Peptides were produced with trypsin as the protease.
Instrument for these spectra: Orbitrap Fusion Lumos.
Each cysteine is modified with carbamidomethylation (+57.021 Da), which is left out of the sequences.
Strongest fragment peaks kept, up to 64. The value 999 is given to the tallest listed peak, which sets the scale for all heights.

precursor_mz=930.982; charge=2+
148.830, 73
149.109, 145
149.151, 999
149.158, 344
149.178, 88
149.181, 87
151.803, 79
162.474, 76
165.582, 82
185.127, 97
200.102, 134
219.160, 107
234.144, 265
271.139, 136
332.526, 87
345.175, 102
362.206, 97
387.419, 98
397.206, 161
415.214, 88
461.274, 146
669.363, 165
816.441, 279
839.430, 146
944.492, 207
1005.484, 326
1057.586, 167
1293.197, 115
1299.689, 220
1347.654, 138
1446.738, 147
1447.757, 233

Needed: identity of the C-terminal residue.
Residue: lysine (K).

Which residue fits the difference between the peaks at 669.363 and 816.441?
The gap is 147.078, which matches phenylalanine (F), residue mass 147.068.

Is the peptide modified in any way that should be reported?
None to report.

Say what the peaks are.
{"816.441": "y7+", "234.144": "y2+", "1299.689": "y11+", "944.492": "y8+", "1057.586": "y9+", "669.363": "y6+", "397.206": "b4-H2O+", "1446.738": "y12+", "461.274": "y4+", "345.175": "y3-NH3+", "362.206": "y3+", "185.127": "b2+", "415.214": "b4+"}

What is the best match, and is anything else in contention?
IATEFNQLQFHAVQSK
Estimated probability: 99%

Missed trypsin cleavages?
It has none.